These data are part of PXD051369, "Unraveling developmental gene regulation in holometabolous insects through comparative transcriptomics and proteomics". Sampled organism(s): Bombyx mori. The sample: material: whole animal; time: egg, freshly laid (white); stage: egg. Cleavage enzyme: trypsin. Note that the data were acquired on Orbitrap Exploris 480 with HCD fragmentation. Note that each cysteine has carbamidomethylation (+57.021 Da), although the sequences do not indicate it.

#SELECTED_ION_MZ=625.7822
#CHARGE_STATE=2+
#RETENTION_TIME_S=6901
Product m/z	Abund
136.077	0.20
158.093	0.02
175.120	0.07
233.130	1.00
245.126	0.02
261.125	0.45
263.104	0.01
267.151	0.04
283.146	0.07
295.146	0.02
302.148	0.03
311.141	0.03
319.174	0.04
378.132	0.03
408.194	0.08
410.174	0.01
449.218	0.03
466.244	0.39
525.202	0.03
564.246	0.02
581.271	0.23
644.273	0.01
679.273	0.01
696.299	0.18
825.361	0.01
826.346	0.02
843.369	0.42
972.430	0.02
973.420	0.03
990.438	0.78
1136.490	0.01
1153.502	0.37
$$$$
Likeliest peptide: PYFFDDFGSR
Match probability: 0.99
Calculated mass: 1249.5404 Da | Bond coverage: 8 of 9 | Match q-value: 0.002 | Measured neutral mass: 1249.550 Da | Termini: one end was not made by the enzyme
Fragment assignments:
175.120  y1
319.174  y3
466.244  y4
581.271  y5
696.299  y6
843.369  y7
990.438  y8
1153.502  y9
261.125  b2
408.194  b3
158.093  y1-NH3
245.126  y2-NH3
302.148  y3-NH3
449.218  y4-NH3
564.246  y5-NH3
679.273  y6-NH3
825.361  y7-H2O
826.346  y7-NH3
972.430  y8-H2O
973.420  y8-NH3
233.130  a2
263.104  int. FD
267.151  int. FF-CO
283.146  int. YF-CO
295.146  int. FF
311.141  int. YF
378.132  int. FDD
410.174  int. FFD
525.202  int. FFDD
136.077  Imm-Y